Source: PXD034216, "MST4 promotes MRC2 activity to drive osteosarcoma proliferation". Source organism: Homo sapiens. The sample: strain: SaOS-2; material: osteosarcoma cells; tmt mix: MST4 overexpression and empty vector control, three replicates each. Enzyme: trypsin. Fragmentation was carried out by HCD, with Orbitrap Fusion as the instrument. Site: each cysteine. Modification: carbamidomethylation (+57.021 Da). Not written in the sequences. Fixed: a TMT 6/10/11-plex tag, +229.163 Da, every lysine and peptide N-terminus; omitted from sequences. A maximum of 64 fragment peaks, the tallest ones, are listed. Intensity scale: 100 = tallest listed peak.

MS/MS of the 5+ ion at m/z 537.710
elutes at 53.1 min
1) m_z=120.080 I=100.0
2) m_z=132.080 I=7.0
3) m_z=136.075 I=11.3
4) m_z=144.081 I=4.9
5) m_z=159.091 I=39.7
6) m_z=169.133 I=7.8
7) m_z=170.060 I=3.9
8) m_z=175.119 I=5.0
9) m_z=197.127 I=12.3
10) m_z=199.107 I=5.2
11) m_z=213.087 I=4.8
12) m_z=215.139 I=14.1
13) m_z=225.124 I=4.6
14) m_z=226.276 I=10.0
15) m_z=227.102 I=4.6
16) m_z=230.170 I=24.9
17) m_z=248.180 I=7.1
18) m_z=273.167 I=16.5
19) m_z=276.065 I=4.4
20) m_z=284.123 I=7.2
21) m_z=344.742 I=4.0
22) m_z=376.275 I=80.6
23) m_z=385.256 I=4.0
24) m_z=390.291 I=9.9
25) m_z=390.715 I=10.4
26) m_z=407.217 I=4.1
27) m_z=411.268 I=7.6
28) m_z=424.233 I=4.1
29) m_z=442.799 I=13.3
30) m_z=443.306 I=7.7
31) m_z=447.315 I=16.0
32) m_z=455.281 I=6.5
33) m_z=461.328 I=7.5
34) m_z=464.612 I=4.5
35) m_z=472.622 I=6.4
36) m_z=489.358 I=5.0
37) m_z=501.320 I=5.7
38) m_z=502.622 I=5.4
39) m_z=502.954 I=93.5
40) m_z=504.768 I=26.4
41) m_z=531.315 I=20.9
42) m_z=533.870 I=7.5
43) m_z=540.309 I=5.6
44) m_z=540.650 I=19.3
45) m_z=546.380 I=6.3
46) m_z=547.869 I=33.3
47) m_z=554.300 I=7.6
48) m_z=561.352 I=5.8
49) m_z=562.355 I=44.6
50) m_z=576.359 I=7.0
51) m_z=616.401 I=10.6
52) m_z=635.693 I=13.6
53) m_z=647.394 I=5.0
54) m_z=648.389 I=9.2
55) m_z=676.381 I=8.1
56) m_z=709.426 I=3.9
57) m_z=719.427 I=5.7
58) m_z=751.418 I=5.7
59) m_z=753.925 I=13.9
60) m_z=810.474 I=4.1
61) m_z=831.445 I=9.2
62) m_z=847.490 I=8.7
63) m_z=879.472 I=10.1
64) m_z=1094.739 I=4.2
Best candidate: TKPVPLHCDIIGDAFWK
How sure: confident
Formula: C117[13C]12H201N26[15N]3O30S | Cleavages seen: 11 of 16 | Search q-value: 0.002 | Protein: Probable tRNA(His) guanylyltransferase (THG1L, Q9NWX6) | Location: 272-288 | Taxon: Homo sapiens | Observed mass: 2683.514 Da
Fragment annotation: 120.080 = F immonium, 159.091 = W immonium, 169.133 = int. PV-CO, 197.127 = int. PV, 230.170 = intact tag, 273.167 = y2-NH3++, 276.065 = int. CD, 344.742 = b2++, 376.275 = y1, 411.268 = b7+++, 442.799 = b4++, 464.612 = b8+++, 502.954 = b9+++, 540.650 = b10+++, 547.869 = b6++, 562.355 = y2, 616.401 = b7++, 635.693 = b13+++, 709.426 = y3, 753.925 = b9++, 810.474 = b10++, 1094.739 = b6